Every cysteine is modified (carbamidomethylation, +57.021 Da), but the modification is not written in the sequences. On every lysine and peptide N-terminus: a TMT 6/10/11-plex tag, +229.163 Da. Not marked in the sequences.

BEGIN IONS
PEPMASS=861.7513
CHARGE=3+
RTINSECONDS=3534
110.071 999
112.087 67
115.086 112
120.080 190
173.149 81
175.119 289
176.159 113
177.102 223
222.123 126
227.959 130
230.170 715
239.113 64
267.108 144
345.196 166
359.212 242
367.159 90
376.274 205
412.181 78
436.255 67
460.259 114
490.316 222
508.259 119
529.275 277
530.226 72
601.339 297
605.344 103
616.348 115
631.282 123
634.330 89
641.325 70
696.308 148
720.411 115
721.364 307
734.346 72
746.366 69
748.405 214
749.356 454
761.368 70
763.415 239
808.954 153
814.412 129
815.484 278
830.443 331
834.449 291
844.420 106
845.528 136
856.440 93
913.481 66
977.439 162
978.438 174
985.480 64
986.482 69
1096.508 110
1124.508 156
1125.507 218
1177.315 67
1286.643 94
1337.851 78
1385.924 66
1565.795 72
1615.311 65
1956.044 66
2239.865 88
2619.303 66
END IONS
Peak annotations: 110.071 (imm. H), 120.080 (imm. F), 230.170 (whole tag), 345.196 (b_1), 376.274 (y_1), 490.316 (y_2), 508.259 (b_2), 605.344 (y_3), 631.282 (b_9 2+), 721.364 (y_10-H2O 2+), 734.346 (b_4), 815.484 (y_5), 977.439 (b_7), 978.438 (b_7 M+1), 1096.508 (a_8), 1124.508 (b_8), 1125.507 (b_8 M+1)
First choice: DYPEEGGFHEYSQPLDNK
Probability correct: 0.99
Modifications: only the fixed ones
Calculated mass: 2582.2331 Da
Intensity explained: 41%
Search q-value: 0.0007
From protein: Neuroglian (Nrg, P20241)
Location: 1175-1192
Order not shown by the fragments: P3-E4, E5-G7, E10-Q13, P14-L15

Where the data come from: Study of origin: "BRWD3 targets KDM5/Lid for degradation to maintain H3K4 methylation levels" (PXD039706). organism=Drosophila melanogaster. Sample details: material: embryos; time: 18-24 h after egg laying; extract: anti-HA immunoprecipitation; mixed conditions: BRWD3-HA IP and Oregon-R control IP, 3 replicates each. Digestion: trypsin. How were the spectra acquired? On Orbitrap Fusion, using HCD.